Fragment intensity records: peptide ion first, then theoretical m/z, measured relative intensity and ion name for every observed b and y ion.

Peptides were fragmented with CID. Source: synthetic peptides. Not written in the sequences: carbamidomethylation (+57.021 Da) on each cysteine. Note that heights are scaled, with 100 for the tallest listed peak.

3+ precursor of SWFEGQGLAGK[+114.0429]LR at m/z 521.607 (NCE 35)
<peaks>
175.119 2.00% y1
274.119 21.00% b2
288.203 2.00% y2
294.185 1.00% y4++
329.703 3.00% y5++
414.756 3.00% y7++
421.187 3.00% b3
478.785 1.00% y8++
507.296 8.00% y9++
530.341 1.00% y3
550.230 2.00% b4
571.817 10.00% y10++
587.362 9.00% y4
638.309 1.00% b11++
645.352 100.00% y11++
658.399 16.00% y5
792.331 3.00% b7
828.505 1.00% y7
905.415 1.00% b8
</peaks>

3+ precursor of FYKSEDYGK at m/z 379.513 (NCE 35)
<peaks>
204.134 3.00% y2
241.616 1.00% y4++
311.139 5.00% b2
328.158 6.00% b5++
367.198 20.00% y3
413.701 49.00% y7++
482.225 9.00% y4
495.232 100.00% y8++
611.267 1.00% y5
698.299 9.00% y6
770.336 2.00% b6
</peaks>

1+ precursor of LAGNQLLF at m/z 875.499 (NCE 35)
<peaks>
356.193 6.78% b4
484.251 16.94% b5
520.313 3.39% y4
597.336 50.83% b6
691.377 6.78% y6
710.420 100.00% b7
</peaks>

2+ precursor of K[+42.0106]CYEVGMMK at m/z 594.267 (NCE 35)
<peaks>
278.153 11.00% y2
331.143 24.00% b2
409.194 5.00% y3
466.215 41.99% y4
494.207 14.00% b3
509.214 2.00% y8++
565.284 28.00% y5
623.249 13.00% b4
694.326 26.00% y6
722.318 10.00% b5
779.339 4.00% b6
857.390 100.00% y7
910.380 12.00% b7
1017.420 17.00% y8
1041.420 6.00% b8
</peaks>

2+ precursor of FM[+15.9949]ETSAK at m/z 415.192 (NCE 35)
<peaks>
147.113 5.00% y1
203.618 4.00% y4++
218.150 2.00% y2
295.111 21.00% b2
305.182 5.00% y3
341.657 10.00% y6++
406.230 79.00% y4
424.154 4.00% b3
525.201 3.00% b4
535.272 100.00% y5
682.308 25.00% y6
683.271 16.00% b6
</peaks>

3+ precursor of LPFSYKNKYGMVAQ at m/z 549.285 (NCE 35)
<peaks>
211.144 2.00% b2
218.114 4.00% y2
489.774 1.00% b8++
519.774 2.00% y9++
571.306 2.00% b9++
601.305 1.00% y10++
608.308 1.00% b5
644.821 7.00% y11++
665.337 5.00% b11++
668.307 2.00% y6
714.871 30.00% b12++
718.356 34.01% y12++
736.403 4.00% b6
750.389 100.00% b13++
766.882 31.01% y13++
</peaks>

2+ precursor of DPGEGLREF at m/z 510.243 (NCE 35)
<peaks>
166.086 3.00% y1
213.087 11.00% b2
270.108 9.00% b3
295.129 2.00% y2
311.171 1.00% y5++
363.182 3.00% b7++
375.693 1.00% y6++
399.151 42.99% b4
404.203 8.00% y7++
427.704 11.00% b8++
451.230 23.00% y3
452.730 42.99% y8++
456.173 9.00% b5
564.314 18.99% y4
569.257 14.00% b6
621.336 100.00% y5
725.358 9.00% b7
750.378 14.00% y6
807.400 27.00% y7
854.400 10.00% b8
</peaks>

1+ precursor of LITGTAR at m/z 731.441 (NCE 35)
<peaks>
227.175 17.86% b2
246.156 35.72% y2
328.223 50.00% b3
347.204 17.86% y3
385.245 28.56% b4
404.225 60.69% y4
486.292 67.87% b5
505.273 100.00% y5
557.329 78.56% b6
618.357 39.28% y6
</peaks>

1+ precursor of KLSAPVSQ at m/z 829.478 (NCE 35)
<peaks>
234.108 5.00% y2
329.218 2.00% b3
400.255 18.99% b4
430.230 100.00% y4
497.308 3.00% b5
501.267 24.00% y5
588.299 8.00% y6
596.377 34.01% b6
683.409 62.01% b7
701.383 21.00% y7
</peaks>